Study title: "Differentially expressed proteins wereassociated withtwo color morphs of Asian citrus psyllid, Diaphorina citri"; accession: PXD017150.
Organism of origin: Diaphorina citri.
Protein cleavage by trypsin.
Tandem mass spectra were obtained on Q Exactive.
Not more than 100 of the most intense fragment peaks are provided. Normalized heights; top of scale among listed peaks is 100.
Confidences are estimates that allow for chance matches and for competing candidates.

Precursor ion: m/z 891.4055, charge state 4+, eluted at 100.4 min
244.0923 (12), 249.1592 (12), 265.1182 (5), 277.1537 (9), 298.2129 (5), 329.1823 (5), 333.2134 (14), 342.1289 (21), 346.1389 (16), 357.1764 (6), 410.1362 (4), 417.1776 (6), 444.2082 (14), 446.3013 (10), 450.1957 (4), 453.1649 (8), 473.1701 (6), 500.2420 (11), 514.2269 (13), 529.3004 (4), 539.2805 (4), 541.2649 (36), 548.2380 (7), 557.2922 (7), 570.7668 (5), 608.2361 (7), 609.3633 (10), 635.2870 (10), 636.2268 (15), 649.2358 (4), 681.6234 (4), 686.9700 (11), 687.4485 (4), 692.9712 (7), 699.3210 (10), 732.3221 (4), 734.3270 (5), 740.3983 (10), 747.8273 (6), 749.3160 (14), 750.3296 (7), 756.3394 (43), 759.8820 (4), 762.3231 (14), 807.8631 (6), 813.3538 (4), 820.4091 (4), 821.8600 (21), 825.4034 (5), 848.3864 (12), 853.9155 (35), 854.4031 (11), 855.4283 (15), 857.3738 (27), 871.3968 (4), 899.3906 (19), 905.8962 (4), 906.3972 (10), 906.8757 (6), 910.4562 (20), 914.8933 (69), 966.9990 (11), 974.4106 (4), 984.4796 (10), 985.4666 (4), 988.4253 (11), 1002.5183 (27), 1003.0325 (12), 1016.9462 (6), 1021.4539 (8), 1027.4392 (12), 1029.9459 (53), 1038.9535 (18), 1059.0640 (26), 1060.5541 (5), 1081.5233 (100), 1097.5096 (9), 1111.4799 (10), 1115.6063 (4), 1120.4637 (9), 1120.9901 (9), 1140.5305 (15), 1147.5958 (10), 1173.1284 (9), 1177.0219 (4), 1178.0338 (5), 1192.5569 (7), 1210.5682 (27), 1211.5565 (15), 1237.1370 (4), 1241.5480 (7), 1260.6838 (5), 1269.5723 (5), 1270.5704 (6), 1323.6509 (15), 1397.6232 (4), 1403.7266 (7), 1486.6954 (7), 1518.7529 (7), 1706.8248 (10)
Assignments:
333.21: y3 +VSK
446.30: y4 +I
609.36: y5 +Y
740.40: y6 +M
855.43: y7 +D
984.48: y8 +E
1081.52: y9 +P
541.26: y9^2+
1210.57: y10 +E
1323.65: y11 +L
1486.70: y12 +Y
500.24: b4
649.24: b5 +C[Methylthio]
762.32: b6 +I
899.39: b7 +H
450.20: b7^2+
1027.44: b8 +Q
514.23: b8^2+
1140.53: b9 +I
570.77: b9^2+
1269.57: b10 +E
635.29: b10^2+
1397.62: b11 +Q
699.32: b11^2+
756.34: b12^2+ +N
821.86: b13^2+ +M
548.24: b13^3+
857.37: b14^2+ +A
914.89: b15^2+ +D
988.43: b16^2+ +F
1038.95: b17^2+ +T
692.97: b17^3+
1120.46: b18^2+ +Y
1177.02: b19^2+ +L
1241.55: b20^2+ +E
1192.56: y10-H2O
747.83: b12-NH3^2+
813.35: b13-NH3^2+
848.39: b14-H2O^2+
905.90: b15-H2O^2+
1029.95: b17-H2O^2+
1111.48: b18-H2O^2+
734.33: a6
871.40: a7
249.16: int YL-CO
265.12: int TY
277.15: int YL
342.13: int PED
410.14: int DMY
473.17: int PEDM
749.32: int PEDMYI
1270.57: b10 isotope
Proposed peptide: DRIDC[Methylthio]IHQIEQNMADFTYLEPEDMYIVSK 99%
Modifications: methylthio (MMTS) blocking on C5; Mass error: +0.1 ppm; Share of listed intensity explained: 64%; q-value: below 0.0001; Organism: Diaphorina citri; Observed mass: 3561.593 Da